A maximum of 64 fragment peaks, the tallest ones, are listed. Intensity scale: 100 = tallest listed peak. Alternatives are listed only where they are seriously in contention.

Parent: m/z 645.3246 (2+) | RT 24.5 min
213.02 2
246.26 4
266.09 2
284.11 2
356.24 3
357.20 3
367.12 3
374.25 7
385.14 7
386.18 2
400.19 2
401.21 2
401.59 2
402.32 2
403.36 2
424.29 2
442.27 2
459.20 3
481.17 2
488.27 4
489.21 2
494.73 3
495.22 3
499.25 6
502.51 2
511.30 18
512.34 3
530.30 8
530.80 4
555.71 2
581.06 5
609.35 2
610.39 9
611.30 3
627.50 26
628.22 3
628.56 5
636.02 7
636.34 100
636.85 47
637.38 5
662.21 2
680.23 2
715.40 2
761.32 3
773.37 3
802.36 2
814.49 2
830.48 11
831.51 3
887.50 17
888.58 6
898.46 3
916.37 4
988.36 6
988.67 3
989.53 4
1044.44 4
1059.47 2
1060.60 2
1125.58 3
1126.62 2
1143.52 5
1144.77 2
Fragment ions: y2 (246.26); y3 (374.25); y4 (511.30); y5 (610.39); y6 (773.37); y7 (830.48); y8 (887.50); y9 (988.67); y9²⁺ (494.73); y10 (1059.47); y10²⁺ (530.30); b9 (916.37); b10 (1044.44); b11 (1143.52); y3-H2O (356.24); y3-NH3 (357.20); b2-H2O (213.02); b3-H2O (284.11); b4-H2O (385.14); b5-H2O (442.27); b6-H2O (499.25); b7-H2O (662.21); b8-H2O (761.32); b9-H2O (898.46); b11-H2O (1125.58); precursor-H2O²⁺ (636.34); y4 isotope (512.34); y5 isotope (611.30); y7 isotope (831.51); y8 isotope (888.58); y10 isotope (1060.60)
Leading candidate: ETATGGYVHQVK
Certainty: 0.99
Competing matches: -
Modifications: none | Formula: C56H88N16O19 | Monoisotopic mass: 1288.6412 Da | Error: -5.0 ppm | Explained intensity: 61% | Cleavages seen: 10 of 11 | Protein: E1 ubiquitin-activating enzyme (AB1Y20_016609, A0AB34IAK8) | Residues: 300-311 | Species: Prymnesium parvum | Precursor neutral mass: 1288.635 Da | Order not shown by the fragments: E1-T2

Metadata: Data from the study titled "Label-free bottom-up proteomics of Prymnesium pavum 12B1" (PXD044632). Source species: Prymnesium parvum. The sample: strain: 12B1; material: lyophilized cell pellet; extract: tryptic peptides (urea/SDS lysate). Protease used: trypsin. MS instrument: Orbitrap Fusion | fragmentation: CID. Fragments were measured at unit resolution, so match them within 0.5 m/z.